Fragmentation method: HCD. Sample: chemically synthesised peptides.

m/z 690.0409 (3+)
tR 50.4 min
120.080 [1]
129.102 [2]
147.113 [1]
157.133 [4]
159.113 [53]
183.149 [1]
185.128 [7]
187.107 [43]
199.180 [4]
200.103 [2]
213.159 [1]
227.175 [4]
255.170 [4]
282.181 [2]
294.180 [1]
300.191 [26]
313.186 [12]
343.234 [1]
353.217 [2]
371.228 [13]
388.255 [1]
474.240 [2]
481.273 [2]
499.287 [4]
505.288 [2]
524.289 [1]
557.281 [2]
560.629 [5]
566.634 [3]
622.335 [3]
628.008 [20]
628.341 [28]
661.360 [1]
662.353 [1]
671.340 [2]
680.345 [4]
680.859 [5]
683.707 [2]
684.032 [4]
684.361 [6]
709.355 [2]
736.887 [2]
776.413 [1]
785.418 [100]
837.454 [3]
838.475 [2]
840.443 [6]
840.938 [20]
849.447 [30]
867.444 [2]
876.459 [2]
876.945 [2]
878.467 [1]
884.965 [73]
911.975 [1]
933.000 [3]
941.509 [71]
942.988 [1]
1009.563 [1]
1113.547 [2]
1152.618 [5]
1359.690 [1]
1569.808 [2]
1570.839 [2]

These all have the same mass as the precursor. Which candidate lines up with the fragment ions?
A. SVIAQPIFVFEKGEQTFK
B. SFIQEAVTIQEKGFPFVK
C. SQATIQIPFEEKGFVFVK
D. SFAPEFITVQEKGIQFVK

A = SVIAQPIFVFEKGEQTFK. b and y ion matches: 16 for A, 3 for B, 2 for C and 2 for D.

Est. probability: 99%
Peak labels:
y1	147.113
y2	294.180
y6	709.355
y9	1113.547
y9 2+	557.281
y11	1359.690
y11 2+	680.345
y12 2+	736.887
y13 2+	785.418
y14 2+	849.447
y15 2+	884.965
y16 2+	941.509
y16 3+	628.008
b2	187.107
b3	300.191
b4	371.228
b5	499.287
y1-H2O	129.102
y11-H2O 2+	671.340
y13-H2O 2+	776.413
y14-H2O 2+	840.443
y14-NH3 2+	840.938
y15-NH3 2+	876.459
y16-NH3 2+	933.000
b3-H2O	282.181
b4-H2O	353.217
b5-H2O	481.273
b8-H2O	838.475
a2	159.113
a4	343.234
prec-H2O 3+	684.032
prec-NH3 3+	684.361
int(IA-CO)	157.133
int(IA)	185.128
int(AQ)	200.103
int(VI)	213.159
int(IAQ)	313.186
immonium F	120.080
y16 3+ M+1	628.341